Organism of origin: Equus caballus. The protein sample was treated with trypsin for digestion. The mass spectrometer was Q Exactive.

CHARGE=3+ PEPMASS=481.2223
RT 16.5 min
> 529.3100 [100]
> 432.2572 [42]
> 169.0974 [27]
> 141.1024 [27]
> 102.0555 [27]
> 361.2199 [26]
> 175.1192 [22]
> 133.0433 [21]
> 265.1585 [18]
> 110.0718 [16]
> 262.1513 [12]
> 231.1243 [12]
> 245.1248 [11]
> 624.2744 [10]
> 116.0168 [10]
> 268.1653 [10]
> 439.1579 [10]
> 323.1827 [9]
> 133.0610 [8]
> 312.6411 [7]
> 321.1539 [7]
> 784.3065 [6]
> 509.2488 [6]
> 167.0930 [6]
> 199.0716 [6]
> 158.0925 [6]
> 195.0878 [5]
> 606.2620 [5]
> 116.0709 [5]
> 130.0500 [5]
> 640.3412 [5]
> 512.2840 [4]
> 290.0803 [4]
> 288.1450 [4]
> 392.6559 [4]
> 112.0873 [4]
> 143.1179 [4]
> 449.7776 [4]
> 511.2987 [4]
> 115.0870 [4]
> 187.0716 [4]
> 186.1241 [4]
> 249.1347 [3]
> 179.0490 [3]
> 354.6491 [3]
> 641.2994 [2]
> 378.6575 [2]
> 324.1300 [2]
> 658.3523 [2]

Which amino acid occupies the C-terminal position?
R, that is, arginine.

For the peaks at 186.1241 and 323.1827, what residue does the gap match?
Here the gap is 137.0586, a match for histidine (H) with its residue mass of 137.0589.

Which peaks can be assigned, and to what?
y1 = 175.1192 | y2 = 262.1513 | y3 = 361.2199 | y4 = 432.2572 | y5 = 529.3100 | y5^2 = 265.1585 | y6 = 658.3523 | b1 = 186.1241 | b2 = 323.1827 | b4 = 509.2488 | b5 = 624.2744 | b5^2 = 312.6411 | b6 = 784.3065 | b6^2 = 392.6559 | y1-NH3 = 158.0925 | y2-NH3 = 245.1248 | y5-H2O = 511.2987 | y5-NH3 = 512.2840 | y6-H2O = 640.3412 | b5-H2O = 606.2620 | PA-CO internal = 141.1024 | HG-CO internal = 167.0930 | PA internal = 169.0974 | GE internal = 187.0716 | HG internal = 195.0878 | PAV internal = 268.1653 | C[Carbamidomethyl]E internal = 290.0803 | HGE internal = 324.1300 | HGED internal = 439.1579 | imm. E = 102.0555 | imm. H = 110.0718 | imm. R-NH3 = 112.0873 | imm. C(cam) = 133.0433

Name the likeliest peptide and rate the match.
[Carbamidomethyl]-KHGEDC[Carbamidomethyl]EPAVSR, probability 90%

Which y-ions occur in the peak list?
y1, y2, y3, y4, y5 and y6.